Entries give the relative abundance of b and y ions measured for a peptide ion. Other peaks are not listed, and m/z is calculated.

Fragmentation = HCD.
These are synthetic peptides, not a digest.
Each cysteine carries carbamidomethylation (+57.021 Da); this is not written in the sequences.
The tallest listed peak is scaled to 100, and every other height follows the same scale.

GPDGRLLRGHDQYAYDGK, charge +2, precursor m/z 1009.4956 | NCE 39
147.113 → 7 "y1"; 155.081 → 5 "b2"; 204.134 → 41 "y2"; 270.108 → 7 "b3"; 319.161 → 31 "y3"; 327.130 → 4 "b4"
482.225 → 25 "y4"; 483.231 → 16 "b5"; 530.294 → 8 "b10 2+"; 553.262 → 17 "y5"; 587.807 → 100 "b11 2+"; 596.315 → 3 "b6"
651.837 → 10 "b12 2+"; 709.399 → 7 "b7"; 716.325 → 15 "y6"; 733.368 → 8 "b13 2+"; 768.887 → 8 "b14 2+"; 844.384 → 10 "y7"
850.419 → 6 "b15 2+"; 865.500 → 7 "b8"; 874.945 → 31 "y15 2+"; 907.932 → 59 "b16 2+"; 936.443 → 8 "b17 2+"; 959.411 → 3 "y8"
1059.581 → 5 "b10"; 1174.608 → 7 "b11"

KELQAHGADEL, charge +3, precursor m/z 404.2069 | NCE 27
132.102 → 59 "y1"; 258.145 → 3 "b2"; 354.195 → 9 "b6 2+"; 371.229 → 3 "b3"; 382.706 → 18 "b7 2+"; 418.225 → 10 "b8 2+"
475.738 → 100 "b9 2+"; 540.259 → 52 "b10 2+"; 570.325 → 3 "b5"; 707.383 → 9 "b6"

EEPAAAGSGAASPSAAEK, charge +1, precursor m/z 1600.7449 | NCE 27
498.219 → 2 "b5"; 569.257 → 6 "b6"; 602.314 → 100 "y6"; 689.346 → 62 "y7"; 713.310 → 4 "b8"; 760.384 → 35 "y8"
770.332 → 3 "b9"; 831.421 → 16 "y9"; 841.369 → 12 "b10"; 888.442 → 24 "y10"; 912.406 → 16 "b11"; 975.474 → 16 "y11"
999.438 → 38 "b12"; 1032.496 → 44 "y12"; 1103.533 → 32 "y13"; 1174.570 → 22 "y14"; 1183.523 → 5 "b14"; 1254.560 → 15 "b15"
1325.597 → 12 "b16"; 1342.660 → 93 "y16"; 1454.639 → 15 "b17"; 1471.702 → 5 "y17"

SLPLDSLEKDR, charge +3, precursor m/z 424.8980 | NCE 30
175.119 → 16 "y1"; 201.123 → 20 "b2"; 290.146 → 5 "y2"; 374.203 → 6 "y6 2+"; 418.241 → 9 "y3"; 431.717 → 13 "y7 2+"
488.259 → 24 "y8 2+"; 536.785 → 100 "y9 2+"; 547.283 → 7 "y4"; 660.367 → 5 "y5"; 747.400 → 8 "y6"; 862.427 → 22 "y7"
975.511 → 8 "y8"

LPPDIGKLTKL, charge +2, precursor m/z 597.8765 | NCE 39
132.102 → 37 "y1"; 211.144 → 56 "b2"; 260.197 → 28 "y2"; 361.245 → 14 "y3"; 423.224 → 15 "b4"; 474.329 → 17 "y4"
492.808 → 35 "y9 2+"; 541.334 → 92 "y10 2+"; 659.445 → 19 "y6"; 772.529 → 36 "y7"; 887.556 → 23 "y8"; 984.609 → 100 "y9"

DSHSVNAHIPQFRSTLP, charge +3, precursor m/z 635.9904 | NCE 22
116.071 → 17 "y1"; 340.125 → 6 "b3"; 424.686 → 66 "b8 2+"; 427.157 → 3 "b4"; 473.261 → 42 "y8 2+"; 481.228 → 100 "b9 2+"
529.803 → 7 "y9 2+"; 690.873 → 2 "y12 2+"; 711.306 → 3 "b7"; 720.404 → 2 "y6"; 740.407 → 4 "y13 2+"; 783.923 → 13 "y14 2+"
839.408 → 5 "b15 2+"; 848.365 → 9 "b8"; 895.950 → 29 "b16 2+"; 945.515 → 67 "y8"; 961.449 → 22 "b9"; 1058.599 → 4 "y9"

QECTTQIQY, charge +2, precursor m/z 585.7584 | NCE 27
182.081 → 100 "y1"; 258.108 → 5 "b2"; 310.140 → 34 "y2"; 418.139 → 5 "b3"; 519.187 → 11 "b4"; 620.234 → 18 "b5"
748.293 → 74 "b6"; 861.377 → 31 "b7"; 989.436 → 21 "b8"

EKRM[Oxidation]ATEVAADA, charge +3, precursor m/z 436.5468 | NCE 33
205.082 → 100 "y2"; 276.119 → 1 "y3"; 316.663 → 2 "b5 2+"; 367.187 → 5 "b6 2+"; 414.246 → 3 "b3"; 431.708 → 53 "b7 2+"
446.225 → 3 "y5"; 481.242 → 57 "b8 2+"; 516.761 → 34 "b9 2+"; 552.279 → 6 "b10 2+"; 561.281 → 2 "b4"; 609.793 → 5 "b11 2+"
632.318 → 10 "b5"; 733.366 → 8 "b6"; 862.409 → 33 "b7"; 961.477 → 12 "b8"; 1032.514 → 3 "b9"

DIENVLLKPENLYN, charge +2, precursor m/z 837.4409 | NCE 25
133.061 → 6 "y1"; 229.118 → 26 "b2"; 296.124 → 38 "y2"; 358.161 → 21 "b3"; 409.208 → 4 "y3"; 439.224 → 3 "y7 2+"
472.204 → 46 "b4"; 523.251 → 2 "y4"; 552.308 → 3 "y9 2+"; 571.272 → 100 "b5"; 576.319 → 2 "b10 2+"; 633.340 → 16 "b11 2+"
684.356 → 54 "b6"; 689.882 → 71 "b12 2+"; 723.385 → 2 "y12 2+"; 749.346 → 42 "y6"; 771.414 → 7 "b13 2+"; 797.440 → 46 "b7"
877.441 → 61 "y7"; 925.535 → 6 "b8"; 990.525 → 35 "y8"; 1022.588 → 1 "b9"; 1103.609 → 56 "y9"; 1151.631 → 7 "b10"
1202.678 → 6 "y10"; 1265.674 → 11 "b11"; 1316.721 → 5 "y11"; 1378.758 → 17 "b12"

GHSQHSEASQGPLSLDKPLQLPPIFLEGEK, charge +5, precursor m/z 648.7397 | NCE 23
147.113 → 1 "y1"; 195.088 → 2 "b2"; 317.638 → 1 "b6 2+"; 333.177 → 2 "y3"; 350.485 → 1 "b10 3+"; 361.690 → 1 "y6 2+"
369.492 → 1 "b11 3+"; 382.160 → 1 "b7 2+"; 401.843 → 3 "b12 3+"; 410.178 → 1 "b4"; 417.678 → 1 "b8 2+"; 439.537 → 3 "b13 3+"
461.194 → 2 "b9 2+"; 462.219 → 1 "y4"; 466.758 → 4 "y8 2+"; 468.548 → 4 "b14 3+"; 506.243 → 1 "b15 3+"; 515.284 → 100 "y9 2+"
525.223 → 7 "b10 2+"; 547.237 → 1 "b5"; 553.734 → 36 "b11 2+"; 571.826 → 1 "y10 2+"; 575.304 → 3 "y5"; 602.260 → 4 "b12 2+"
619.634 → 1 "b18 3+"; 657.329 → 7 "b19 3+"; 658.803 → 14 "b13 2+"; 700.015 → 20 "b20 3+"; 702.319 → 11 "b14 2+"; 712.077 → 1 "y19 3+"
722.372 → 9 "y6"; 737.710 → 12 "b21 3+"; 758.861 → 3 "b15 2+"; 763.312 → 2 "b7"; 770.061 → 1 "b22 3+"; 802.412 → 1 "b23 3+"
816.374 → 5 "b16 2+"; 834.349 → 2 "b8"; 835.456 → 4 "y7"; 840.106 → 1 "b24 3+"; 862.485 → 2 "y15 2+"; 880.422 → 2 "b17 2+"
919.027 → 2 "y16 2+"; 921.381 → 1 "b9"; 928.948 → 1 "b18 2+"; 932.509 → 30 "y8"; 962.543 → 6 "y17 2+"; 985.490 → 3 "b19 2+"
1019.085 → 1 "y18 2+"; 1029.562 → 31 "y9"; 1049.519 → 10 "b20 2+"; 1067.612 → 1 "y19 2+"; 1106.061 → 1 "b21 2+"; 1106.461 → 4 "b11"
1142.646 → 2 "y10"; 1316.598 → 1 "b13"; 1480.841 → 1 "y13"; 1631.741 → 1 "b16"

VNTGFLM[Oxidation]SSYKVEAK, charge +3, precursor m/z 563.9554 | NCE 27
147.113 → 8 "y1"; 214.119 → 46 "b2"; 218.150 → 28 "y2"; 315.166 → 7 "b3"; 347.193 → 5 "y3"; 446.261 → 5 "y4"
456.245 → 3 "y8 2+"; 519.256 → 1 "b5"; 529.763 → 14 "y9 2+"; 574.356 → 5 "y5"; 586.305 → 31 "y10 2+"; 659.839 → 22 "y11 2+"
688.350 → 59 "y12 2+"; 737.419 → 4 "y6"; 738.874 → 100 "y13 2+"; 779.376 → 1 "b7"; 795.895 → 48 "y14 2+"; 824.451 → 5 "y7"
911.483 → 16 "y8"; 1058.519 → 10 "y9"; 1171.603 → 4 "y10"

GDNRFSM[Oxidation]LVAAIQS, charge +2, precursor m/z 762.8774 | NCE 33
106.050 → 13 "y1"; 234.108 → 59 "y2"; 347.193 → 15 "y3"; 412.671 → 16 "b7 2+"; 443.200 → 6 "b4"; 469.213 → 57 "b8 2+"
518.748 → 37 "b9 2+"; 554.266 → 43 "b10 2+"; 589.785 → 11 "b11 2+"; 824.336 → 21 "b7"; 937.420 → 32 "b8"; 1036.488 → 41 "b9"
1107.525 → 38 "b10"; 1178.562 → 100 "b11"; 1291.646 → 32 "b12"

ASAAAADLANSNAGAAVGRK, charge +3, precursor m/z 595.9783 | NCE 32
147.113 → 35 "y1"; 159.076 → 39 "b2"; 230.114 → 45 "b3"; 301.151 → 34 "b4"; 360.235 → 22 "y3"; 372.188 → 19 "b5"
459.304 → 8 "y4"; 465.759 → 8 "y10 2+"; 522.781 → 23 "y11 2+"; 530.341 → 16 "y5"; 558.299 → 56 "y12 2+"; 614.841 → 39 "y13 2+"
658.399 → 36 "y7"; 671.336 → 9 "b8"; 672.355 → 68 "y14 2+"; 707.873 → 97 "y15 2+"; 729.437 → 17 "y8"; 743.392 → 100 "y16 2+"
778.911 → 68 "y17 2+"; 814.429 → 38 "y18 2+"; 843.480 → 11 "y9"; 857.945 → 13 "y19 2+"; 930.512 → 19 "y10"; 1044.554 → 29 "y11"
1115.592 → 16 "y12"